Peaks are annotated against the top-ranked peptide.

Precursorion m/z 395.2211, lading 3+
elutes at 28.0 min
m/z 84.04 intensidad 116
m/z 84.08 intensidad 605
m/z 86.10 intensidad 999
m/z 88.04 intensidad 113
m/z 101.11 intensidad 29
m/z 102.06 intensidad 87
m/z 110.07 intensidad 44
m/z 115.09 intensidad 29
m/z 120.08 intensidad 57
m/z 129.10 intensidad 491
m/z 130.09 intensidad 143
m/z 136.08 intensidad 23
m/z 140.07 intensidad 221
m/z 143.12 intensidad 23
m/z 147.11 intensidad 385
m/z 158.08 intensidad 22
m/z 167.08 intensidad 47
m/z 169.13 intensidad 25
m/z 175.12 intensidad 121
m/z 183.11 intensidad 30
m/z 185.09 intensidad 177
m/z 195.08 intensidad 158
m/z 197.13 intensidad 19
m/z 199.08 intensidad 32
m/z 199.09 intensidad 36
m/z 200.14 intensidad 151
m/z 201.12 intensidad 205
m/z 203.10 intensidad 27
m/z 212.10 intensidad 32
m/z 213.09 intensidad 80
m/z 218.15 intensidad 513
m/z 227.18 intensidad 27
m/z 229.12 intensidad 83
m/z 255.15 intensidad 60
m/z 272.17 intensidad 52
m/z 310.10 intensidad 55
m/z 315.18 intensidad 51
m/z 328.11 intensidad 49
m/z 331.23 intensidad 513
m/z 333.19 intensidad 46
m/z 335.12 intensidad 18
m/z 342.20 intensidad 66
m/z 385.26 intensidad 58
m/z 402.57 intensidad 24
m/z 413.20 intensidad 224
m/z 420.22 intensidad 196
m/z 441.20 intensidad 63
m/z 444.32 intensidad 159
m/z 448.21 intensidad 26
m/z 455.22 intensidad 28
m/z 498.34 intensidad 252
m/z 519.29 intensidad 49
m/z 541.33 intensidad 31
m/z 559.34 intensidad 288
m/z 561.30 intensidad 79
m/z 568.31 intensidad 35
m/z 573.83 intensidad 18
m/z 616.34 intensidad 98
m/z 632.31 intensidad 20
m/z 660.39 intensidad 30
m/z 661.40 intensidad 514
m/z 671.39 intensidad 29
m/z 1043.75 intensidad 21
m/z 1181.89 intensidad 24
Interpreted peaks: 175.12 [y1] | 333.19 [y3] | 420.22 [y4] | 519.29 [y5] | 616.34 [y6] | 455.22 [b4] | 568.31 [b5] | 315.18 [y3-H2O] | 88.04 [a1] | 84.08 [immonium K-NH3] | 86.10 [immonium L/I] | 101.11 [immonium K]
Call: DKPNLPVSTGR
Probability correct: 0.99
Also possible: none
PTMs: none
Elemental formula: C50H86N16O17
Matched intensity: 28%
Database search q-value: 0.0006

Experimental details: Sample source (organism): Schistosoma mansoni. Experimental condition: material: esophageal fragment; time: adult, 45 days after mouse infection. The enzyme used for digestion was trypsin.